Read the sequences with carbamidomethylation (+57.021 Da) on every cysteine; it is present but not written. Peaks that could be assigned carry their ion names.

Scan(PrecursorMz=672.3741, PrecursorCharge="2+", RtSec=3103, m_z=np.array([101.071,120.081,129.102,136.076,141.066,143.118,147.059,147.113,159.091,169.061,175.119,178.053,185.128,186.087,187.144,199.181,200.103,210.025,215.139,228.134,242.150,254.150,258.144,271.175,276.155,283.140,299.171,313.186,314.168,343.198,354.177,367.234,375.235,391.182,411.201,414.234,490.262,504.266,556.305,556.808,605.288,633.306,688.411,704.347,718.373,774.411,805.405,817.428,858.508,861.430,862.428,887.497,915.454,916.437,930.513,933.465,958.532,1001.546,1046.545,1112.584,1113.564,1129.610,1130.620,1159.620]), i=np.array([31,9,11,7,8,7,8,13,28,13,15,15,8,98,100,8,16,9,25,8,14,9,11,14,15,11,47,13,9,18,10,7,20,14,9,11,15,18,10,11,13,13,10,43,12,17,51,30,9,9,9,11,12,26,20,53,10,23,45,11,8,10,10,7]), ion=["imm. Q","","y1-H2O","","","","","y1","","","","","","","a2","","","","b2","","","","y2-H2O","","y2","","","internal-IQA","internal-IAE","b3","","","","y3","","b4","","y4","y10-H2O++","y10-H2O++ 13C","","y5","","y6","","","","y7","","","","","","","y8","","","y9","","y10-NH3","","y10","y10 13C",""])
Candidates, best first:
- TIQALIAEIDEK | 0.99
Calculated monoisotopic mass: 1342.7344 Da; Mass error: -0.6 ppm; Cleavages seen: 10 of 11; Neutral mass: 1342.734 Da; Order not fixed by the main ion series: T1-I2

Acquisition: Digestion: trypsin. Tandem mass spectra were obtained on Q Exactive.